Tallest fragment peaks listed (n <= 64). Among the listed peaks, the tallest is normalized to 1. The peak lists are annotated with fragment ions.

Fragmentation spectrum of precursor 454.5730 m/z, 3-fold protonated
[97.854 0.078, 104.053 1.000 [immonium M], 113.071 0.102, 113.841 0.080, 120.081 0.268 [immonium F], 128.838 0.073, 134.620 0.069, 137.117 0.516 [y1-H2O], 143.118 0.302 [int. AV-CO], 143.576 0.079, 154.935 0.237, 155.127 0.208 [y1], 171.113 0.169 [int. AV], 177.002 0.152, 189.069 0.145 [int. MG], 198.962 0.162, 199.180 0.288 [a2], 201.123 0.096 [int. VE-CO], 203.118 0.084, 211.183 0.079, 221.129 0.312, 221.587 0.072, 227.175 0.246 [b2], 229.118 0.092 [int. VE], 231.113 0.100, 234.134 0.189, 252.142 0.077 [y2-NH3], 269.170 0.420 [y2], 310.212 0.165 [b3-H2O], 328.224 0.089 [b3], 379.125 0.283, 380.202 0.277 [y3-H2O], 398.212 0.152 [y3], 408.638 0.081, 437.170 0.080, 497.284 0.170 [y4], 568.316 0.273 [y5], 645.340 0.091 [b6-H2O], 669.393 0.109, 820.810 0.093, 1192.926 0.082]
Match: LLTFMGMAVENK(+8), 0.99
PTMs: a heavy SILAC label on K12; Intensity explained: 66%; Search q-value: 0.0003; Taxon: Homo sapiens; Residues whose order the peaks leave open: F4-M7

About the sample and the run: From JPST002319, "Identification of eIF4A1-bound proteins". Derived from Homo sapiens. Recorded for this sample: strain: HEK293; material: cells; extract: streptavidin pulldown; silac mix: light naive cells vs heavy SBP-tagged eIF4A1-expressing cells. The proteins were cleaved with trypsin. Acquired on Q Exactive.